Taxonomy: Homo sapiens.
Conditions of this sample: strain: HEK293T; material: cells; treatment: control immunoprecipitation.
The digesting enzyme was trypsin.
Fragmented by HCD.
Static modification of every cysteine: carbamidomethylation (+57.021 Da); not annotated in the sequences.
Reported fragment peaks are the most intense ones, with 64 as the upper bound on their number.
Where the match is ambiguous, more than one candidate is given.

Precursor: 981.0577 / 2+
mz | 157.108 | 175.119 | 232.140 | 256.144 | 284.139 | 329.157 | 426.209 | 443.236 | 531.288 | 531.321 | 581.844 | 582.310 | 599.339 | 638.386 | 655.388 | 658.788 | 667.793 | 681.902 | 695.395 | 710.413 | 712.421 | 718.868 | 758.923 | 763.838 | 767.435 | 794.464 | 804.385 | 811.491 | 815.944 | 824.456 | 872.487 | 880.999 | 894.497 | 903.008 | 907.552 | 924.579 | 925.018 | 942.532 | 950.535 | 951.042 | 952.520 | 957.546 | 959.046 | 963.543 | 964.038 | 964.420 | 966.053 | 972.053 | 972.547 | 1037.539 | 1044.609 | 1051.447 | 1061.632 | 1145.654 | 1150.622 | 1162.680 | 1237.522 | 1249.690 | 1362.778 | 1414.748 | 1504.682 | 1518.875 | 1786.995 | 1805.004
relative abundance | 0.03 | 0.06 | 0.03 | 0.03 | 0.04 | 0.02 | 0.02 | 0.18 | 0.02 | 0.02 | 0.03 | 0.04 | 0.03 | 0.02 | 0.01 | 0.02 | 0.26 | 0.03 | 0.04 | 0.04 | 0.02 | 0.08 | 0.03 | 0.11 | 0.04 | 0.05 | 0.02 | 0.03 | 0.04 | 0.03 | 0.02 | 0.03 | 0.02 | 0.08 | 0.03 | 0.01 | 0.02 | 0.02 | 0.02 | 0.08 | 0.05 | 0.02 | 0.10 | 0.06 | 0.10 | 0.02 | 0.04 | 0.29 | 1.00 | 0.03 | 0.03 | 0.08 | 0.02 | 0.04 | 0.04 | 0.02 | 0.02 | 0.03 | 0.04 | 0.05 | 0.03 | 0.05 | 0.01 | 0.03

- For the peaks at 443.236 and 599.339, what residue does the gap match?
  Spacing 156.103 -> arginine (R), residue mass 156.101.

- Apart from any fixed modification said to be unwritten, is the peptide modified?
  Nope.

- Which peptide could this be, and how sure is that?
  LSLNNGSITHLVIRPNGR (near certain)

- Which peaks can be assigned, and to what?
  y1-H2O	157.108
y1	175.119
y2	232.140
y3-NH3	329.157
y4-NH3	426.209
y4	443.236
y9++	531.321
y10++	581.844
y5-NH3	582.310
y5	599.339
y11++	638.386
y6-NH3	695.395
y13++	710.413
y6	712.421
y14-NH3++	758.923
y14++	767.435
y7-NH3	794.464
y7	811.491
y15-NH3++	815.944
y15++	824.456
y16-NH3++	872.487
y16++	880.999
y8-NH3	907.552
y8	924.579
precursor-H2O++	972.053
precursor-NH3++	972.547
b10	1037.539
y9-NH3	1044.609
y9	1061.632
y10-NH3	1145.654
b11	1150.622
y10	1162.680
b12	1249.690
b13	1362.778
b14	1518.875
b17	1786.995

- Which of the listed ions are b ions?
  b10, b11, b12, b13, b14 and b17.

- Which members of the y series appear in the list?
  y1, y2, y4, y5, y6, y7, y8, y9, y10, y11, y13, y14, y15 and y16.

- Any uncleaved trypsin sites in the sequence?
  The peptide contains none.